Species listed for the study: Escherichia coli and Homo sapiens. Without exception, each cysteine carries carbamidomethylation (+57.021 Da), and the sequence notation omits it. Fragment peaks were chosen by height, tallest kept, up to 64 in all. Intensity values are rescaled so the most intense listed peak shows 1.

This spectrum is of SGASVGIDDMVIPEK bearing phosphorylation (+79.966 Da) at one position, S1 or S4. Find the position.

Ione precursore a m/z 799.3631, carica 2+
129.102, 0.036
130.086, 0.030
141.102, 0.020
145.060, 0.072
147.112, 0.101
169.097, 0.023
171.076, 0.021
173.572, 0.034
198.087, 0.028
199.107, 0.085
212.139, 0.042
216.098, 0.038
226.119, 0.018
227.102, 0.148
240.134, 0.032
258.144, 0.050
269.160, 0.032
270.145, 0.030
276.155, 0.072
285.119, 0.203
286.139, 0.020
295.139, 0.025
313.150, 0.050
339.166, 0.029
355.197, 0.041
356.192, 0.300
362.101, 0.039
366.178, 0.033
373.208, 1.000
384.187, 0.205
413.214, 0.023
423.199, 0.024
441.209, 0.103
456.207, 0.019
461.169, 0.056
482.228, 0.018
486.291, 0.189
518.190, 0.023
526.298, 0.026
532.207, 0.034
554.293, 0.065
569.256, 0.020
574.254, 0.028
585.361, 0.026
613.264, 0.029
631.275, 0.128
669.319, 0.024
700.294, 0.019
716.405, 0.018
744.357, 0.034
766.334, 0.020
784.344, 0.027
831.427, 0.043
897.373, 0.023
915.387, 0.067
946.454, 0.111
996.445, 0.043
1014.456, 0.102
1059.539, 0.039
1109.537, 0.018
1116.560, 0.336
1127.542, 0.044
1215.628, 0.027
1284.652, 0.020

The modification is assigned to S4: SGAS[+79.9663]VGIDDMVIPEK. When tested against b2+ at 145.060 and b3+ at 216.098, the placement at S4 holds and the placement at S1 does not.

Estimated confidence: 98%
Assigned peaks: 147.11 is y1+, 276.16 is y2+, 373.21 is y3+, 486.29 is y4+, 585.36 is y5+, 716.41 is y6+, 831.43 is y7+, 946.45 is y8+, 1059.54 is y9+, 1116.56 is y10+, 1215.63 is y11+, 145.06 is b2+, 216.10 is b3+, 129.10 is y1-H2O+, 130.09 is y1-NH3+, 258.14 is y2-H2O+, 355.20 is y3-H2O+, 1284.65 is y12-H3PO4+, 198.09 is b3-H2O+, 285.12 is b4-H3PO4+, 384.19 is b5-H3PO4+, 441.21 is b6-H3PO4+, 554.29 is b7-H3PO4+, 669.32 is b8-H3PO4+, 784.34 is b9-H3PO4+, 915.39 is b10-H3PO4+, 1014.46 is b11-H3PO4+, 1127.54 is b12-H3PO4+, 199.11 is int PE-CO, 227.10 is int PE, 286.14 is int GID, 362.10 is int DDM, 461.17 is int DDMV